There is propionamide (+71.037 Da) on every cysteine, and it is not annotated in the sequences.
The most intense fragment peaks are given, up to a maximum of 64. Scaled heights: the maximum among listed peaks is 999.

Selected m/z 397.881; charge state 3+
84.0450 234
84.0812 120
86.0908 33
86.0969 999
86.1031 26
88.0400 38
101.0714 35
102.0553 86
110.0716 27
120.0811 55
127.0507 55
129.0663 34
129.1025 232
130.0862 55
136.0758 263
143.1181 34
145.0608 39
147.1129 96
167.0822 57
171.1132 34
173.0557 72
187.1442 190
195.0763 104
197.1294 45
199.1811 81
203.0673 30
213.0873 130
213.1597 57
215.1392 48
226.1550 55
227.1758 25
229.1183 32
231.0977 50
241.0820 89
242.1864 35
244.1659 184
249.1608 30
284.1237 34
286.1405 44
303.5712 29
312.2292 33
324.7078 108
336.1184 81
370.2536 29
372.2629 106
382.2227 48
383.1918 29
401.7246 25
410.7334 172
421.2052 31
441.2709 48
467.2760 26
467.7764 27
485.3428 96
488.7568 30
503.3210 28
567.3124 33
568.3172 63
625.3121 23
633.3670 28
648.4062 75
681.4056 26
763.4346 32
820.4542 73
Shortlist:
1) EELGDYLKPK 99%
Calculated monoisotopic mass: 1190.6183 Da
Explained intensity: 70%
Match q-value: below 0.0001
Protein match: Large ribosomal subunit protein mL46 (MRPL46, Q3SZ22)
Protein positions: 256-265
Measured neutral mass: 1190.621 Da
Order not fixed by the main ion series: none
Peak assignments:
mz,ion
84.05,E-H2O immonium
84.08,K-NH3 immonium
86.10,L/I immonium
88.04,D immonium
102.06,a1
129.10,y1-H2O
130.09,y1-NH3
136.08,Y immonium
143.12,internal LG-CO
145.06,internal GD-CO
147.11,y1
171.11,internal LG
173.06,internal GD
226.16,y2-H2O
231.10,a2
241.08,b2-H2O
242.19,internal LK
244.17,y2
286.14,internal LGD
324.71,y5²⁺
336.12,internal GDY
372.26,y3
382.22,y6²⁺
401.72,y7-H2O²⁺
410.73,y7²⁺
467.28,y8²⁺
467.78,y8²⁺ iso1
485.34,y4
648.41,y5
763.43,y6
820.45,y7

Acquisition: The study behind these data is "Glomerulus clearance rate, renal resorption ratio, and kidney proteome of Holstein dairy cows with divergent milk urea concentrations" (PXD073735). Organism(s): Bos taurus. Sample conditions: strain: German Holstein; material: kidney cortex and medulla; medium: total mixed ration, 15% crude protein. The digesting enzyme was trypsin. Instrument: Q Exactive HF.